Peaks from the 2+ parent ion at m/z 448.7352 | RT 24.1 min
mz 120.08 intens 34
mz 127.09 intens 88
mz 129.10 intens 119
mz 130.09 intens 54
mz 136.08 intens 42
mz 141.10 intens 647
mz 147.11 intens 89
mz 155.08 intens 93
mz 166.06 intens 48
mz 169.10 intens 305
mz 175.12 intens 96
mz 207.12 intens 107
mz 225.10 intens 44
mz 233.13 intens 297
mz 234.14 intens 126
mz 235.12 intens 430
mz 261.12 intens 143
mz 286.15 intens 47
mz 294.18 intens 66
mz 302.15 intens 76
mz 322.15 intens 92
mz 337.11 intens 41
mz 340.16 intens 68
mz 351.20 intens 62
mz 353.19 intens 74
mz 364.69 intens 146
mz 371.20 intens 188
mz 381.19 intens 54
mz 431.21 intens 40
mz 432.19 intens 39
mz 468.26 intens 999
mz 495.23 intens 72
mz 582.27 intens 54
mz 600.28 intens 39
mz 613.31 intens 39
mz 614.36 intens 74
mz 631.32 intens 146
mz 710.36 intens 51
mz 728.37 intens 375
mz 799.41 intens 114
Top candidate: PAPYPHSK
Assignment confidence: firm
Alternatives: nothing close
Modifications: none | Monoisotopic mass: 895.4552 Da | Intensity explained: 83% | Bond coverage: 7 of 7 | Protein: 3 beta-hydroxysteroid dehydrogenase/Delta 5-->4-isomerase type 1 (HSD3B1, P14060) | Neutral mass: 895.456 Da | Order not shown by the fragments: none
What each peak is:
m/z 129.10: y_1-H2O
m/z 130.09: y_1-NH3
m/z 136.08: immonium Y
m/z 141.10: a_2
m/z 147.11: y_1
m/z 169.10: b_2
m/z 207.12: internal PH-CO
m/z 225.10: internal HS
m/z 233.13: internal PY-CO
m/z 234.14: y_2
m/z 235.12: internal PH
m/z 261.12: internal PY
m/z 322.15: internal PHS
m/z 353.19: y_3-H2O
m/z 364.69: y_6 2+
m/z 371.20: y_3
m/z 468.26: y_4
m/z 495.23: internal PYPH
m/z 582.27: internal PYPHS
m/z 613.31: y_5-H2O
m/z 631.32: y_5
m/z 710.36: y_6-H2O
m/z 728.37: y_6
m/z 799.41: y_7

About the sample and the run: The sample under study is from Homo sapiens. Recorded for this sample: clinical group: histologically normal; time: fetal; material: placenta; extract: basic reversed-phase peptide fractionation; method: basic reversed-phase fractionation, LTQ Orbitrap Elite; fraction: 21. The fragments were produced by HCD.